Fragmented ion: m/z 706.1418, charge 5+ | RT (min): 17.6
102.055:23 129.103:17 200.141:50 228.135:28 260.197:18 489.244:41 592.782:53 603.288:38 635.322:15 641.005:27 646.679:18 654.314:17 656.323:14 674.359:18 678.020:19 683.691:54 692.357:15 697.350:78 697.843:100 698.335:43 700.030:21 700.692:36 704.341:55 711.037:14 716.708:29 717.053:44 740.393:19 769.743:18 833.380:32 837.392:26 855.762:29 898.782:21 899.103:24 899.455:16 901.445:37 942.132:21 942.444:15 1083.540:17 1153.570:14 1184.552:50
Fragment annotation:
y5	489.244
y6	603.288
y7	704.341
y8	833.380
b18(3+)	641.005
b19(3+)	683.691
b20(3+)	716.708
b21(3+)	740.393
b25(3+)	855.762
b26(3+)	898.782
immonium E	102.055
Interpretation: QSSRPGRDAEEKIAQGPLQVASGSDEETNGGEAR
Certainty: 90%
PTMs: none; Monoisotopic mass: 3525.6680 Da; Matched intensity: 30%; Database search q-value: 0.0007; Taxon: Acididesulfobacillus acetoxydans

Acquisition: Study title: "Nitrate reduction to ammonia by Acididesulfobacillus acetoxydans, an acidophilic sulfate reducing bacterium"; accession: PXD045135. Biological source: Acididesulfobacillus acetoxydans. The sample: strain: DSM 29876; material: cells; medium: anoxic basal medium with glycerol and yeast extract; time: mid-exponential phase; treatment: sulfate as electron acceptor (20 mM sulfate). The digesting enzyme was trypsin. For these measurements the instrument was Orbitrap Exploris 480 and fragmentation was done by HCD.